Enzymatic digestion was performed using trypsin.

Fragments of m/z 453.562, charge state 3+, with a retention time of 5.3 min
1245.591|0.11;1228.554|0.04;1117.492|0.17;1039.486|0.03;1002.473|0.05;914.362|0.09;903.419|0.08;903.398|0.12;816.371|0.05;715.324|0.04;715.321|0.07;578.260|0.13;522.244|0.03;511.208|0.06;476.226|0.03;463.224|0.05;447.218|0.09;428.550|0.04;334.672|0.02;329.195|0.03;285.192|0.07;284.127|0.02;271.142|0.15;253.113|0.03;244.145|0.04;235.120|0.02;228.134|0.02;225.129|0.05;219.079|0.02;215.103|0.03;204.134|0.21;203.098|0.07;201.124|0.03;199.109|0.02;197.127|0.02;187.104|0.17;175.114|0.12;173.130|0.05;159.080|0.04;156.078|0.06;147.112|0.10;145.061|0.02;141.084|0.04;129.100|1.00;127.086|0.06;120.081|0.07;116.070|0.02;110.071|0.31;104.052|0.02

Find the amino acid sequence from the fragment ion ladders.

The precursor at m/z 453.562, charge 3+, has a neutral mass of 1357.664 Da.

y ladder, read from the C-terminal end, beginning with water plus a proton (19.018):
y1 147.112: +128.094 = K
y2 204.134: +57.022 = G
y(n) 447.218: +243.084 = perhaps D + Q, or E + N, or G + W (order unknown)
y(n) 578.260: +131.042 = M
y(n) 715.321: +137.061 = H
y(n) 816.371: +101.050 = T
y(n) 903.398: +87.027 = S
y(n) 1002.473: +99.075 = V
y(n) 1117.492: +115.019 = D
y(n) 1245.591: +128.099 = K
From the end of the y ladder to the whole peptide (MH+): 113.08 = L/I

What the steps support is LKDVSTHM<243.084>GK; they leave the rest open. L is written for L/I.

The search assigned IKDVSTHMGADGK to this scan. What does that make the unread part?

243.084 = GAD (calculated 243.086)
Calculated mass 1357.666 Da; observed 1357.664 Da.

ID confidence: high
Fragment assignments: 104.052 -> imm. M; 110.071 -> imm. H; 147.112 -> y1; 204.134 -> y2; 447.218 -> y5; 578.260 -> y6; 715.321 -> y7; 816.371 -> y8; 903.398 -> y9; 1002.473 -> y10; 1117.492 -> y11; 1228.554 -> y12-NH3; 1245.591 -> y12